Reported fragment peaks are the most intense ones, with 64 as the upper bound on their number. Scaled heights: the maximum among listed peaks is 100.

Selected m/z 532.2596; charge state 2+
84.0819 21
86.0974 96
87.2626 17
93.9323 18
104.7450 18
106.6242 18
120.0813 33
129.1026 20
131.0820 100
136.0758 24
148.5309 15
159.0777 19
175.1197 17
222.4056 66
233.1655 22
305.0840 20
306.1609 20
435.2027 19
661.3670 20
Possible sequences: {"SADELIEMR": "99%"}
Monoisotopic mass: 1062.5016 Da
Precursor error: +2.9 ppm
Intensity explained: 50%
Bond coverage: 5 of 8
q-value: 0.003
Protein: Replication protein A subunit (SMACR_03113, A0A8S9A2D6)
Location: 535-543
Organism: Sordaria macrospora
Precursor neutral mass: 1062.505 Da
Annotated peaks: 86.0974: imm L/I; 131.0820: a2; 159.0777: b2; 175.1197: y1; 306.1609: y2; 435.2027: y3; 661.3670: y5

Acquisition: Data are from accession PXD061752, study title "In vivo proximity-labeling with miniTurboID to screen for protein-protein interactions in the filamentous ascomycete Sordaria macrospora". In terms of species, the sample is from Sordaria macrospora. Sample details: material: mycelium, biotin affinity-enriched proteins; medium: Biomalt maize medium. Enzyme used for proteolysis: trypsin. The data come from Q Exactive HF. These are deconvoluted peaks, so an ion of higher charge, the precursor included, can appear at its 1+ m/z.